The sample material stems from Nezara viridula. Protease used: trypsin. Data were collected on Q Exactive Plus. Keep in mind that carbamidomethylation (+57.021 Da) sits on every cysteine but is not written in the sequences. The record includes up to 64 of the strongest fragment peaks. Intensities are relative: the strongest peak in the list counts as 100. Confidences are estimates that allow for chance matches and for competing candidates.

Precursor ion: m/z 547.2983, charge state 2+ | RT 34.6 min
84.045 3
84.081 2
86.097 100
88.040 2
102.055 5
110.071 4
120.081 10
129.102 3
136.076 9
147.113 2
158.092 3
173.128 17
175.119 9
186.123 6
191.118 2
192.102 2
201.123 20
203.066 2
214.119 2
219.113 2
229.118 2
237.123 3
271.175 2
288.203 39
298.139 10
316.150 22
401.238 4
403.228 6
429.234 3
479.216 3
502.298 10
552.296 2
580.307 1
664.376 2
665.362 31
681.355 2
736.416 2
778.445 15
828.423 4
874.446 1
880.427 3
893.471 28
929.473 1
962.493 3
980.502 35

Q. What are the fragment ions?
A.
mz,ion
175.119,y(1) +R
288.203,y(2) +L
403.228,y(3) +D
502.298,y(4) +V
665.362,y(5) +Y
778.445,y(6) +L
893.471,y(7) +D
980.502,y(8) +S
201.123,b(2) +IS
316.150,b(3) +D
429.234,b(4) +L
158.092,y(1)-NH3
271.175,y(2)-NH3
962.493,y(8)-H2O
298.139,b(3)-H2O
173.128,a(2)
401.238,a(4)
203.066,internal SD
229.118,internal DL
479.216,internal SDLY
86.097,Imm-L/I
88.040,Imm-D
136.076,Imm-Y

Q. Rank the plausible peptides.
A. ISDLYVDLR
Conf.: firm, 99%
Probable second peptide in the scan: YTFTYELR, charge 2, m/z 546.77; its peaks: y(4) 580.307, y(5) 681.355, y(6) 828.423, y(7) 929.473